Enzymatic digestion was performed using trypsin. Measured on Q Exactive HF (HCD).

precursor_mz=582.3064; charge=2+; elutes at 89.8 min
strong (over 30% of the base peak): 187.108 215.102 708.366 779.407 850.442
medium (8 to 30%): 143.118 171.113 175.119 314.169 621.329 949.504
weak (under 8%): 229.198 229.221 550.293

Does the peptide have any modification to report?
None.

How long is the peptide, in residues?
11 residues long.

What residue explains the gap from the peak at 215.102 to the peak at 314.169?
The residue mass of valine (V) is 99.068, which matches the gap of 99.067.

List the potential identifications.
DVVAASAFVER, probability 0.99

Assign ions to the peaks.
y1 175.12
y4 550.29
y5 621.33
y6 708.37
y7 779.41
y8 850.44
y9 949.50
b2 215.10
b3 314.17
a2 187.11
int VA-CO 143.12
int VA 171.11

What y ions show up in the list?
y1, y4, y5, y6, y7, y8 and y9.

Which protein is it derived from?
Heat shock protein 90 (hsp-90, Q18688), residues 470 to 480.